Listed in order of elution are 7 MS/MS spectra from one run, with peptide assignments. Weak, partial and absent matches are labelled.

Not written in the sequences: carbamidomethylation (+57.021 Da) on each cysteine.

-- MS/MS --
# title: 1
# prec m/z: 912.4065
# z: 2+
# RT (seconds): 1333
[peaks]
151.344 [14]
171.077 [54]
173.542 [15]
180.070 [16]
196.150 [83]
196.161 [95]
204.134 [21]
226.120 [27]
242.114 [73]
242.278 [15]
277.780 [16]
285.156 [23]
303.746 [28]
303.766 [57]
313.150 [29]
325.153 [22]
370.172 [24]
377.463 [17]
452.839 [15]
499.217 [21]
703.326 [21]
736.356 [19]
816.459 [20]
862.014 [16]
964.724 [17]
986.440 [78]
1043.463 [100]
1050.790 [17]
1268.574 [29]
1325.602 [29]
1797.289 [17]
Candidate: GEP[Oxidation]GAAGPQGP[Oxidation]P[Oxidation]GPSGEEGK
How sure: unlikely
Assigned peaks: 204.13 y2, 703.33 y7, 986.44 y10, 1043.46 y11, 1268.57 y13, 1325.60 y14, 499.22 b6, 226.12 internal-AGP, 242.11 internal-P[Oxidation]GA, 313.15 internal-P[Oxidation]GAA, 370.17 internal-P[Oxidation]GAAG

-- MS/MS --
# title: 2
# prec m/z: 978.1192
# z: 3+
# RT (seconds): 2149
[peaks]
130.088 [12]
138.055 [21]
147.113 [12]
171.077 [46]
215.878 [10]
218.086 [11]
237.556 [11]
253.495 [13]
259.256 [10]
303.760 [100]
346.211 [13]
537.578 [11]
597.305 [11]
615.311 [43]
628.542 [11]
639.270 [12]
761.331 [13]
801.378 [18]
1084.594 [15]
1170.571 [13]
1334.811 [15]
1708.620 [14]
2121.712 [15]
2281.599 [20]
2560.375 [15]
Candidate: not identified

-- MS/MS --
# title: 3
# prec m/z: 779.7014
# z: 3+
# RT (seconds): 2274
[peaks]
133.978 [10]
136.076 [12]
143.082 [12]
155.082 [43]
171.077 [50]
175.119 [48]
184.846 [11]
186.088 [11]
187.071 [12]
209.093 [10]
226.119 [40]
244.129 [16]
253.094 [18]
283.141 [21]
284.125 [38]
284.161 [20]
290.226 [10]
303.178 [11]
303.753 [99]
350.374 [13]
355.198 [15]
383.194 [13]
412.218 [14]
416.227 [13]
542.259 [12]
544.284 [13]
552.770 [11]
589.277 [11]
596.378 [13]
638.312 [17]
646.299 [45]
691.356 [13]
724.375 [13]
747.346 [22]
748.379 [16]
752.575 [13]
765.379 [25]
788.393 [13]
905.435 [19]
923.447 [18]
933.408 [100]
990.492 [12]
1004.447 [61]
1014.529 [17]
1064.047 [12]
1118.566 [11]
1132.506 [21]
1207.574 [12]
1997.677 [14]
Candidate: TGP[Oxidation]P[Oxidation]GP[Oxidation]P[Oxidation]GVVGPQGAAGETGPMGER
How sure: unlikely
Assigned peaks: 175.12 y1, 589.28 y5, 646.30 y6, 747.35 y7, 933.41 y9, 1004.45 y10, 1132.51 y12, 923.45 b10, 905.44 b10-H2O, 244.13 a3, 283.14 internal-GPQ, 284.13 internal-GP[Oxidation]P[Oxidation], 383.19 internal-P[Oxidation]P[Oxidation]GV

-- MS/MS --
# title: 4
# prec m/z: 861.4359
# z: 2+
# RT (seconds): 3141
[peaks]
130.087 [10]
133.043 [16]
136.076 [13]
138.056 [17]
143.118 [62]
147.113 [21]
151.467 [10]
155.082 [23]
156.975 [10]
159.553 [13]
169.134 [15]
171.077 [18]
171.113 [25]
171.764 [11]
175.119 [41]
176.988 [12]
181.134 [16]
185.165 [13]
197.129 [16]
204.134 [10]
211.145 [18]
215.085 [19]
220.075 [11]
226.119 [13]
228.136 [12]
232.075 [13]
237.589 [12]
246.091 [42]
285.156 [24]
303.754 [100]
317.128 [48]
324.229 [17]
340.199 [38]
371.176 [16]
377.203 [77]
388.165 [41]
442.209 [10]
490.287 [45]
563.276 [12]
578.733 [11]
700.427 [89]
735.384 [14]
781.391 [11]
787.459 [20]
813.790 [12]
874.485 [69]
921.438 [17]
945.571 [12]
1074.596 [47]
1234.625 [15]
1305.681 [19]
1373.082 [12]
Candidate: AVGGMACSISSPLLTEK selected as M+1
How sure: confident
Mods: only the fixed ones; Theoretical neutral mass: 1719.8535 Da
Assigned peaks: 147.11 y1, 377.20 y3, 490.29 y4, 700.43 y6, 787.46 y7, 874.49 y8, 1074.60 y10, 1234.63 y11, 1305.68 y12, 171.11 b2, 228.14 b3, 285.16 b4, 130.09 y1-NH3, 143.12 a2, 211.15 internal-PL, 232.08 internal-AC, 246.09 internal-GGM, 317.13 internal-GGMA, 324.23 internal-PLL, 133.04 Imm-C(cam)

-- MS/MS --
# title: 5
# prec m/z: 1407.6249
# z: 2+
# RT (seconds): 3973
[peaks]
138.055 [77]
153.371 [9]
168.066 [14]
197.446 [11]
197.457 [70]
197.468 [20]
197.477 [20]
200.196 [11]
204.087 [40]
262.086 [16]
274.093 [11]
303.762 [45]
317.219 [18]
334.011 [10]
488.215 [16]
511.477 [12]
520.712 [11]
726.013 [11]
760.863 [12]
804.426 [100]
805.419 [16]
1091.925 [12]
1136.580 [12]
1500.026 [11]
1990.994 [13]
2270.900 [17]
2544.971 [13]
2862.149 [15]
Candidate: NM[Oxidation]NCIEMGGNPLENSGFQPGAFDGLK selected as M+1
How sure: possible
Runners-up: NMNCIEM[Oxidation]GGNPLENSGFQPGAFDGLK selected as M+1 [unlikely]
Localization is not certain.
Assigned peaks for the first candidate: 317.22 y3, 804.43 y8, 1136.58 y11, 262.09 b2, 488.22 internal-PGAFD

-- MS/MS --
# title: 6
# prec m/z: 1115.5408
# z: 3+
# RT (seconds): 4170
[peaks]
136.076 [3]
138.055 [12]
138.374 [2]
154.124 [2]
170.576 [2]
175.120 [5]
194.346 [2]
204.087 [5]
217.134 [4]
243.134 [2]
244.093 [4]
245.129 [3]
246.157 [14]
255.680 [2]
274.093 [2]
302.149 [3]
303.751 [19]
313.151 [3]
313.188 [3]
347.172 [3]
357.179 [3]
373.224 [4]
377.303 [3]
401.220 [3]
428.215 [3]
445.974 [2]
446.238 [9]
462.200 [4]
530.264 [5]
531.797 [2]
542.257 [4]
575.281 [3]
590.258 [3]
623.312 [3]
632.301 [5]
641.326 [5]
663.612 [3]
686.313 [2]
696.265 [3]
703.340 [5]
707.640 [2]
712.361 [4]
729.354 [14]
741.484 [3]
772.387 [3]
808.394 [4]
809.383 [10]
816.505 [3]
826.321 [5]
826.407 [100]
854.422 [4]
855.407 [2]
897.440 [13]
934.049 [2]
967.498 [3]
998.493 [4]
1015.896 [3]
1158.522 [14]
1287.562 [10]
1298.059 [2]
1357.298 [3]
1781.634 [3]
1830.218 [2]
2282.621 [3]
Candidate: GADFQALPAGSSAAVAPFGVELECTAPPGEAEAR selected as M+1
How sure: probable
Mods: only the fixed ones; Theoretical neutral mass: 3342.5827 Da
Assigned peaks: 175.12 y1, 246.16 y2, 446.24 y4, 575.28 y5, 632.30 y6, 729.35 y7, 826.41 y8, 897.44 y9, 998.49 y10, 1158.52 y11, 1287.56 y12, 244.09 b3, 590.26 b6, 703.34 b7, 808.39 y8-H2O, 809.38 y8-NH3, 686.31 b7-NH3, 217.13 internal-PF-CO, 243.13 internal-EL, 245.13 internal-PF, 302.15 internal-PFG, 313.15 internal-PAGS, 313.19 internal-QAL, 347.17 internal-FQA, 401.22 internal-PFGV, 462.20 internal-ADFQ, 530.26 internal-PFGVE

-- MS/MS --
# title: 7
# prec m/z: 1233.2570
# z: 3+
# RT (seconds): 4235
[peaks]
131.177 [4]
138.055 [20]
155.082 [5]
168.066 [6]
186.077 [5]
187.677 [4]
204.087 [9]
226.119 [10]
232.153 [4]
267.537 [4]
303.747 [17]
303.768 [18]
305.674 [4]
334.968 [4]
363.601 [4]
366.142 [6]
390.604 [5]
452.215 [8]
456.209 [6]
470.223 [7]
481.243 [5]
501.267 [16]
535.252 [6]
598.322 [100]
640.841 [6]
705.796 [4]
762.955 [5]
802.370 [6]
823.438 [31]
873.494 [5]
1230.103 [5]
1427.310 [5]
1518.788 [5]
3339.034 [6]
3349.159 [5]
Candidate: unidentified

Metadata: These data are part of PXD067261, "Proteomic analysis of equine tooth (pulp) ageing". Sample source (organism): Equus caballus. nanoLC C18 90-min gradient, Q Exactive HF data-dependent top-16 HCD, label-free quantification. enzyme=trypsin. Spectra from Q Exactive HF.